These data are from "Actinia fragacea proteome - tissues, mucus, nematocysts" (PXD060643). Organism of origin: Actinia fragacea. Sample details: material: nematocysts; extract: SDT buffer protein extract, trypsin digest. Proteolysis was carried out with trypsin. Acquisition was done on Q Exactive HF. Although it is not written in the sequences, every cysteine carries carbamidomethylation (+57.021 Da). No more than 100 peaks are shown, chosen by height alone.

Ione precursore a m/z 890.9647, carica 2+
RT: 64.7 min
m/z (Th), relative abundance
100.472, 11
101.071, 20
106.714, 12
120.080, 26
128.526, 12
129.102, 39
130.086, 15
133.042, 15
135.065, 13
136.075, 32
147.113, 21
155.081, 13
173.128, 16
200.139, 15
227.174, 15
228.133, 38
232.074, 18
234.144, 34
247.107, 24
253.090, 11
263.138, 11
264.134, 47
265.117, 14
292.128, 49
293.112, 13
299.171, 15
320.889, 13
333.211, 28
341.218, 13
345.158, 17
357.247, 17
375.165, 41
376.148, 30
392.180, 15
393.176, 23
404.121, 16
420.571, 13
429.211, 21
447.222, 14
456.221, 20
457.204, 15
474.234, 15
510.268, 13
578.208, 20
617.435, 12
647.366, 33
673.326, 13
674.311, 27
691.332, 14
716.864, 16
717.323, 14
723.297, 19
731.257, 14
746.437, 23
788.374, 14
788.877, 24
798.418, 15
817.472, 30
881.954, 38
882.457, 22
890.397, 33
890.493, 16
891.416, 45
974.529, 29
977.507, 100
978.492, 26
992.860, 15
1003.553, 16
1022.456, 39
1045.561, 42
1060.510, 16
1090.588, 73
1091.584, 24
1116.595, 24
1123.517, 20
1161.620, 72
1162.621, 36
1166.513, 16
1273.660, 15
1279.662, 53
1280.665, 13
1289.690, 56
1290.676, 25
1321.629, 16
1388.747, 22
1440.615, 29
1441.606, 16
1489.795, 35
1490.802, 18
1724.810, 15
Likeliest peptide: QYTVQAICAVSNIVSK - 99%
Chemical formula: C77H129N21O25S; Calculated monoisotopic mass: 1779.9189 Da; Error: -2.3 ppm; Backbone bonds with an ion: 12 of 15; Protein: Aspartate--tRNA ligase, cytoplasmic (LOC116299569, A0A6P8IAA1); Protein positions: 162-177; Precursor neutral mass: 1779.915 Da; Residues the ladder does not order: Q1-Y2, S11-I13
What each peak is: 101.071 -> a1, 129.102 -> y1-H2O, 130.086 -> y1-NH3, 133.042 -> immonium C(cam), 136.075 -> immonium Y, 147.113 -> y1, 200.139 -> VQ-CO internal, 228.133 -> VQ internal, 232.074 -> CA internal, 234.144 -> y2, 247.107 -> YT-H2O internal, 264.134 -> a2, 265.117 -> YT internal, 292.128 -> b2, 299.171 -> VQA internal, 333.211 -> y3, 345.158 -> AIC internal, 375.165 -> b3-H2O, 376.148 -> b3-NH3, 393.176 -> b3, 474.234 -> b4-H2O, 647.366 -> y6, 673.326 -> b6-H2O, 674.311 -> b6-NH3, 691.332 -> b6, 746.437 -> y7, 817.472 -> y8, 881.954 -> prec-H2O++, 882.457 -> prec-H2O++ isotope, 977.507 -> y9, 1090.588 -> y10, 1091.584 -> y10 isotope, 1161.620 -> y11, 1162.621 -> y11 isotope, 1289.690 -> y12, 1388.747 -> y13, 1489.795 -> y14, 1490.802 -> y14 isotope